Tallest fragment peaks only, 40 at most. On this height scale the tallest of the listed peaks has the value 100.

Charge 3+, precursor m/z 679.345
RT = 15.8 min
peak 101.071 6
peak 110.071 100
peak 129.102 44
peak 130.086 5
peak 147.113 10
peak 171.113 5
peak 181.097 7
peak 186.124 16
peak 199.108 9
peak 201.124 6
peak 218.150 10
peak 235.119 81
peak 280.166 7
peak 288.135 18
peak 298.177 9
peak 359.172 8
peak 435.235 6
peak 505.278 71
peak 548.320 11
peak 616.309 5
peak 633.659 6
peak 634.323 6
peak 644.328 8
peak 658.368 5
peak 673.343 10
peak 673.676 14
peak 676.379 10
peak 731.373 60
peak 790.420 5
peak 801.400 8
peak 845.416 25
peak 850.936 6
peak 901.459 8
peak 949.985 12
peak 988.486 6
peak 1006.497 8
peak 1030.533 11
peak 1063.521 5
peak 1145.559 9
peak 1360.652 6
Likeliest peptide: HPTVLQNTDGKNPEPW[Trp->Kynurenin]AK (prob. 90%)
PTMs: oxidation to kynurenine on W16; Formula: C89H138N26O29; Intensity explained: 100%; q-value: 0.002; From protein: Inhibitor of carbonic anhydrase (Inhca, Q9DBD0); Position in protein: 557-574; Taxon: Mus musculus; Order not fixed by the main ion series: P15-W16
Labelled peaks:
  101.07 Q immonium
  110.07 H immonium
  129.10 y1-H2O
  130.09 y1-NH3
  147.11 y1
  171.11 int PT-CO
  181.10 int PT-H2O
  186.12 int GK
  199.11 int PT
  201.12 y2-NH3
  218.15 y2
  235.12 b2
  280.17 int PTV-H2O
  288.14 int PW[Trp->Kynurenin]
  298.18 int PTV
  359.17 int PW[Trp->Kynurenin]A
  435.24 b4
  505.28 y4
  548.32 b5
  616.31 y5-H2O
  633.66 y17+++
  634.32 y5
  644.33 b12-H2O++
  658.37 b6-H2O
  673.34 parent-H2O+++
  673.68 parent-NH3+++
  676.38 b6
  731.37 y6
  790.42 b7
  801.40 y14++
  845.42 y7
  850.94 y15++
  901.46 y16++
  949.99 y17++
  988.49 b9-H2O
  1006.50 b9
  1030.53 y9
  1063.52 b10
  1145.56 y10
  1360.65 y12

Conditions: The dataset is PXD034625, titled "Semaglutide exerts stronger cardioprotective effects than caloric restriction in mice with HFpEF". The material is from Mus musculus. Conditions of this sample: material: blood plasma. Proteins were cut into peptides with trypsin. Fragmentation used: HCD.